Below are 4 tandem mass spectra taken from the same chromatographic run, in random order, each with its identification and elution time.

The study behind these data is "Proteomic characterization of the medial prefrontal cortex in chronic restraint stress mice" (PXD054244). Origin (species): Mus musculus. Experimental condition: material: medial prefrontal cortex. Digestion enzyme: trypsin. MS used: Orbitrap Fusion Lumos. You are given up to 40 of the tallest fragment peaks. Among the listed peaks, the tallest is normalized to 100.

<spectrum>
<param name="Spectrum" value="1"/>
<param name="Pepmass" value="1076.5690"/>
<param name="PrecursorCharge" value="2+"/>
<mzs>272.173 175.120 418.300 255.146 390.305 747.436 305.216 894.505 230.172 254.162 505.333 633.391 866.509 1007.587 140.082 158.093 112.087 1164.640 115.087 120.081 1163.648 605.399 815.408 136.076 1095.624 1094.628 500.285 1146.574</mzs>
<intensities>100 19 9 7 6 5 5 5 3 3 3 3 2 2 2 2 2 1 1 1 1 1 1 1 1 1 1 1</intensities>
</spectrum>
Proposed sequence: [TMTpro]-ISQNFLSSINEDIDPR - 0.99
Peak labels: 175.120 [y1], 272.173 [y2], 500.285 [y4], 418.300 [b1], 505.333 [b2], 633.391 [b3], 747.436 [b4], 894.505 [b5], 1007.587 [b6], 1094.628 [b7], 158.093 [y1-NH3], 254.162 [y2-H2O], 255.146 [y2-NH3], 815.408 [y14-H2O²⁺], 1163.648 [b8-H2O], 390.305 [a1], 605.399 [a3], 866.509 [a5], 112.087 [R-NH3 immonium], 120.081 [F immonium], 305.216 [whole tag], 1095.624 [b7 isotope]
RT: 53.0 min

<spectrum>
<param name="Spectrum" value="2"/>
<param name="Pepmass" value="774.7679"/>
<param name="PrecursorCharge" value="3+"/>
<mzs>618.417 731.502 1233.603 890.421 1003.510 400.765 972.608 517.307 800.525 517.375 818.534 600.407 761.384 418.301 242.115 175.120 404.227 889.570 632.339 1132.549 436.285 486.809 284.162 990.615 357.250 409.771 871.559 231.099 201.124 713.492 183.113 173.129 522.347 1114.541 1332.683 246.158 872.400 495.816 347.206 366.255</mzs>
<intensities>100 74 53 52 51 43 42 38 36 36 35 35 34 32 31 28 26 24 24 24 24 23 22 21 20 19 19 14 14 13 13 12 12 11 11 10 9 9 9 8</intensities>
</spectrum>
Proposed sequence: [TMTpro]-LVTLSATVTELEEDLGTAR - 0.99
Peak labels: 175.120 [y1], 246.158 [y2], 347.206 [y3], 404.227 [y4], 517.307 [y5], 632.339 [y6], 761.384 [y7], 890.421 [y8], 1003.510 [y9], 1132.549 [y10], 1233.603 [y11], 1332.683 [y12], 418.301 [b1], 618.417 [b3], 731.502 [b4], 818.534 [b5], 889.570 [b6], 990.615 [b7], 1114.541 [y10-H2O], 600.407 [b3-H2O], 713.492 [b4-H2O], 800.525 [b5-H2O], 871.559 [b6-H2O], 972.608 [b7-H2O], 173.129 [internal VT-CO], 183.113 [internal VT-H2O], 201.124 [internal VT], 231.099 [internal TE]
RT: 60.5 min

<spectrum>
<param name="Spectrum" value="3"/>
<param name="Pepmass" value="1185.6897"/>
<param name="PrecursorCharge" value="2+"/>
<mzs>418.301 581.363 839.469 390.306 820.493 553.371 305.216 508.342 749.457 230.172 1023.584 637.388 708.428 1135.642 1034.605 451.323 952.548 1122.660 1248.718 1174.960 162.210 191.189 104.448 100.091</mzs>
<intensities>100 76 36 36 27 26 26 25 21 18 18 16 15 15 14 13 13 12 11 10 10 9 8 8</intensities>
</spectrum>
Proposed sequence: [TMTpro]-LYPAAVDTIVAIMAEGK[TMTpro] - 0.99
Peak labels: 451.323 [y1], 508.342 [y2], 637.388 [y3], 708.428 [y4], 839.469 [y5], 952.548 [y6], 1023.584 [y7], 1122.660 [y8], 418.301 [b1], 581.363 [b2], 749.457 [b4], 820.493 [b5], 1034.605 [b7], 1135.642 [b8], 1248.718 [b9], 390.306 [a1], 553.371 [a2], 305.216 [whole tag]
RT: 60.8 min

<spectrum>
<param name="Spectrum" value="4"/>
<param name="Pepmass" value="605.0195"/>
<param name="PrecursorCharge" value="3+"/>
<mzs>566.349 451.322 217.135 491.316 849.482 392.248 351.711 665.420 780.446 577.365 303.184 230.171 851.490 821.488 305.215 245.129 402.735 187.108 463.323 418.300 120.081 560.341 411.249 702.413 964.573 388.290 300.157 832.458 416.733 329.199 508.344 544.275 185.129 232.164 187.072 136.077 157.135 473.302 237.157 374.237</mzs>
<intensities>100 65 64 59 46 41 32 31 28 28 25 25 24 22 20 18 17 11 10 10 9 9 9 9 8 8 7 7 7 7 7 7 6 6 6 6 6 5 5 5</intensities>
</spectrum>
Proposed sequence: [TMTpro]-SVNPFLADVDK[TMTpro] - 0.99
Peak labels: 451.322 [y1], 566.349 [y2], 665.420 [y3], 780.446 [y4], 851.490 [y5], 964.573 [y6], 392.248 [b1], 491.316 [b2], 702.413 [b4], 849.482 [b5], 473.302 [b2-H2O], 832.458 [b5-NH3], 463.323 [a2], 577.365 [a3], 821.488 [a5], 157.135 [internal LA-CO], 185.129 [internal LA], 187.072 [internal AD], 217.135 [internal PF-CO], 245.129 [internal PF], 300.157 [internal LAD], 544.275 [internal PFLAD], 120.081 [F immonium], 305.215 [whole tag]
RT: 46.0 min